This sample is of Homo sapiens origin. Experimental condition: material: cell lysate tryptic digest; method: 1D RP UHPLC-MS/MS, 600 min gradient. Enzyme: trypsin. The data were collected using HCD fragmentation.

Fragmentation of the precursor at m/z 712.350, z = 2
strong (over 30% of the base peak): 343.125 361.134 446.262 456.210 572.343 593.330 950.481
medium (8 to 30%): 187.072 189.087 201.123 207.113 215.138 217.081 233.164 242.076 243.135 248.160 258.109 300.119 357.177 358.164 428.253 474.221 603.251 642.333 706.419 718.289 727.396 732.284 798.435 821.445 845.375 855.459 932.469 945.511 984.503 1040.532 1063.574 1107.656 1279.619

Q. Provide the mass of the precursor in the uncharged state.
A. Result 1422.685 Da; calc: (m/z − 1.00728) × 2.

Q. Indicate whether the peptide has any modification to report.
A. Yes - carbamylation on the N-terminus.

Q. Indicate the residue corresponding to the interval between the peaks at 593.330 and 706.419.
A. The gap is 113.089, which matches leucine or isoleucine (L/I), residue mass 113.084.

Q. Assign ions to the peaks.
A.
- y2, 248.16
- y4, 446.26
- y5, 593.33
- y6, 706.42
- y7, 821.45
- y8, 950.48
- y9, 1063.57
- y11, 1279.62
- b3, 361.13
- b4, 474.22
- b5, 603.25
- b6, 718.29
- y4-H2O, 428.25
- y8-H2O, 932.47
- b2-H2O, 242.08
- b3-H2O, 343.13
- b4-H2O, 456.21
- internal DT-CO, 189.09
- internal TL, 215.14
- internal DT, 217.08
- internal LE, 243.14

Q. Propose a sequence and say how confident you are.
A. [Carbamyl]-TDTLEDLFPTTK (prob. 99%)

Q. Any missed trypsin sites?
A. It has none.